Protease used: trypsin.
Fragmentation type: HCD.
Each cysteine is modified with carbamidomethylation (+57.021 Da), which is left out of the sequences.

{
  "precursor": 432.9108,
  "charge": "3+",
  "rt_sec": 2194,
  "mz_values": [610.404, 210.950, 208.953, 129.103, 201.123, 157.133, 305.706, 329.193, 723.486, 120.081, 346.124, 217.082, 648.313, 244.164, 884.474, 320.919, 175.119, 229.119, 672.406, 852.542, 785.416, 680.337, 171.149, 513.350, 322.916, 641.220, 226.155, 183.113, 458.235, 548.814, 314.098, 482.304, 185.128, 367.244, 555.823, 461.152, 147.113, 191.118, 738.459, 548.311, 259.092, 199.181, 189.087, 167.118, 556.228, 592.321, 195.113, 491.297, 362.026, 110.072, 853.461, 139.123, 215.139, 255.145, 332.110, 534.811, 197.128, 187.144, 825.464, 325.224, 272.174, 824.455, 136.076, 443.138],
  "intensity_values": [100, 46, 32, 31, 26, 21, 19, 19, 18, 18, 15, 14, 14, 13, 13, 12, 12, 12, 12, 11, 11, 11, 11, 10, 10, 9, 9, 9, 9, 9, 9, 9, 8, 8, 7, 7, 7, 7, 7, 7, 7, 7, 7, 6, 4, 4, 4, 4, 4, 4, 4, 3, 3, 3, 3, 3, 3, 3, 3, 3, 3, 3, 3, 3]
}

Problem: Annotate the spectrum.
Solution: 147.113 -> y1, 244.164 -> y2, 513.350 -> y4, 610.404 -> y5, 305.706 -> y5 2+, 723.486 -> y6, 852.542 -> y7, 491.297 -> y8 2+, 534.811 -> y9 2+, 592.321 -> y10 2+, 229.119 -> b2, 129.103 -> y1-H2O, 226.155 -> y2-H2O, 556.228 -> b5-H2O, 201.123 -> a2, 314.098 -> int. DSE-H2O, 332.110 -> int. DSE, 346.124 -> int. SEQ[Deamidated], 367.244 -> int. PLR, 461.152 -> int. DSEQ[Deamidated]

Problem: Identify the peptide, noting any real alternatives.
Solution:
1. LDSEQ[Deamidated]LPLRPK, probability 0.99